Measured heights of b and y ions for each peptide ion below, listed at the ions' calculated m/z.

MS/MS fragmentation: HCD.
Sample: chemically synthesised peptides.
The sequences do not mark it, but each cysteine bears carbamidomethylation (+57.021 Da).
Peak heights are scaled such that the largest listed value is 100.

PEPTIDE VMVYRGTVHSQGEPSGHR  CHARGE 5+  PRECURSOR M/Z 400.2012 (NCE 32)
156.593 6 y2^2+
175.119 55 y1
185.103 3 y3^2+
231.116 11 b2
277.146 41 y5^2+
312.178 14 y2
369.199 61 y3
456.231 100 y4
493.248 4 b4
553.284 81 y5
589.628 3 y16^3+
608.293 16 b17^3+
646.311 3 y12^2+
674.821 3 y13^2+
682.327 3 y6
739.348 11 y7
807.418 20 b7
954.439 4 y9

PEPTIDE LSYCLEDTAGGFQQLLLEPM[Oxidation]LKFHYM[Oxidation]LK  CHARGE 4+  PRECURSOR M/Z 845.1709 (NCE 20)
147.113 6 y1
201.123 15 b2
524.217 19 b4
637.301 13 b5
670.349 32 y10^2+
688.706 9 y16^3+
734.870 20 y11^2+
756.735 10 y18^3+
766.344 22 b6
775.743 16 y19^3+
791.412 70 y12^2+
799.422 14 y20^3+
847.954 100 y13^2+
871.447 14 y22^3+
881.371 11 b7
904.496 46 y14^2+
914.461 11 y23^3+
968.525 37 y15^2+
1032.555 17 y16^2+
1106.089 22 y17^2+
1163.110 21 y19^2+
1167.499 16 b11

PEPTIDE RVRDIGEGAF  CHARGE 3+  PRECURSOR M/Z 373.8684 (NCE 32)
166.086 70 y1
206.643 2 b3^2+
237.123 2 y2
256.177 1 b2
264.156 36 b4^2+
320.698 1 b5^2+
349.209 6 b6^2+
412.278 1 b3
413.730 42 b7^2+
442.241 100 b8^2+
477.759 21 b9^2+
527.305 2 b4
826.453 1 b7
883.474 6 b8

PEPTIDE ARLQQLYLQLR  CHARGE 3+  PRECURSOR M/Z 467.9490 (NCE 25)
175.119 4 y1
208.634 1 y3^2+
228.146 2 b2
235.148 6 b4^2+
265.176 5 y4^2+
288.203 6 y2
299.177 25 b5^2+
341.230 2 b3
346.708 8 y5^2+
355.719 12 b6^2+
403.250 1 y6^2+
416.262 32 y3
437.251 4 b7^2+
467.279 1 y7^2+
469.288 21 b4
493.793 1 b8^2+
529.346 78 y4
597.347 61 b5
614.364 1 b10^2+
692.409 100 y5
710.431 35 b6
805.493 15 y6
873.494 10 b7
933.552 2 y7
986.578 1 b8

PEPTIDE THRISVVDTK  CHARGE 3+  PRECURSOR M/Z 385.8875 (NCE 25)
147.113 12 y1
198.111 3 b3^2+
231.632 1 y4^2+
239.114 10 b2
248.160 90 y2
254.653 3 b4^2+
281.166 1 y5^2+
298.169 13 b5^2+
347.703 19 b6^2+
363.187 4 y3
395.215 6 b3
397.238 12 b7^2+
454.751 100 b8^2+
459.274 12 y8^2+
462.256 7 y4
505.275 2 b9^2+
508.299 3 b4
527.804 15 y9^2+
561.324 3 y5
595.331 10 b5
648.356 3 y6
694.399 16 b6
761.440 1 y7
793.468 3 b7
908.495 3 b8

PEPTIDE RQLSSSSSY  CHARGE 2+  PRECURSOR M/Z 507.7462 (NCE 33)
182.081 100 y1
243.145 5 b4^2+
269.113 55 y2
285.167 5 b2
356.145 2 y3
398.251 13 b3
485.283 17 b4
572.315 22 b5
659.347 44 b6
746.379 62 b7
833.411 71 b8

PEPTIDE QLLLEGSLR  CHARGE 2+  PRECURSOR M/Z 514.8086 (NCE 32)
175.119 12 y1
242.150 31 b2
288.203 3 y2
337.695 3 y6^2+
355.234 22 b3
375.235 4 y3
394.237 1 y7^2+
432.257 82 y4
450.779 1 y8^2+
468.318 1 b4
561.299 100 y5
597.361 1 b5
674.383 82 y6
787.467 89 y7
854.498 1 b8
900.551 7 y8

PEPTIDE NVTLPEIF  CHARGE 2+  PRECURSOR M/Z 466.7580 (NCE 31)
166.086 100 y1
214.119 18 b2
279.170 13 y2
315.166 10 b3
428.250 10 b4
505.266 6 y4